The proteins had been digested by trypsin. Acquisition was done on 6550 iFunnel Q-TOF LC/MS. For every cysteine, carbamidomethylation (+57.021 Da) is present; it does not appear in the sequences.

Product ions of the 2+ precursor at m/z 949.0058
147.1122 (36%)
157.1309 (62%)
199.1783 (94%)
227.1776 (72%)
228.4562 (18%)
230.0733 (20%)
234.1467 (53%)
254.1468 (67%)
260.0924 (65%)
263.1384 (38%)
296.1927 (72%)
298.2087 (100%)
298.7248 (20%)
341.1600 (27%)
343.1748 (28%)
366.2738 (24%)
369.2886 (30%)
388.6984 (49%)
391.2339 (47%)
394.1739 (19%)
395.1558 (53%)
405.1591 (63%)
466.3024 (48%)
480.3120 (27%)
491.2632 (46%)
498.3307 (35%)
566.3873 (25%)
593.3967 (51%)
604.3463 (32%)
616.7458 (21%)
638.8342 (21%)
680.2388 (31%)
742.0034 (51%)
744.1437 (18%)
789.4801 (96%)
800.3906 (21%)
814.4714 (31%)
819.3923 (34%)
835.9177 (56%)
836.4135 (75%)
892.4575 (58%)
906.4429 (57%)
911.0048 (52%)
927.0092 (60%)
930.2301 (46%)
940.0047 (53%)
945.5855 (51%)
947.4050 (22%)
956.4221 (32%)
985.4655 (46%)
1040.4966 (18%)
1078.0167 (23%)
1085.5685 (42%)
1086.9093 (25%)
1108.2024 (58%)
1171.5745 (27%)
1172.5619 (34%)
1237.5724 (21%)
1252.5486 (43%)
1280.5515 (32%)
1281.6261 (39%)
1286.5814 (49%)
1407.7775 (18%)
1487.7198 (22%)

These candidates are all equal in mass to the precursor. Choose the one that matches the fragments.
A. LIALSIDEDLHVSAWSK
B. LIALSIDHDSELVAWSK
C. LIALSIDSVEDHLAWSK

C.

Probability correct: 0.99
Annotated peaks: 147.11 y1 +K; 234.15 y2 +S; 491.26 y4 +AW; 604.35 y5 +L; 985.47 y8 +EDH; 1171.57 y10 +SV; 1286.58 y11 +D; 800.39 y14^2 +LSI; 835.92 y15^2 +A; 892.46 y16^2 +I; 227.18 b2 +LI; 298.21 b3 +A; 498.33 b5 +LS; 480.31 b5-H2O; 593.40 b6-H2O; 199.18 a2; 940.00 precursor-H2O^2; 836.41 y15^2 13C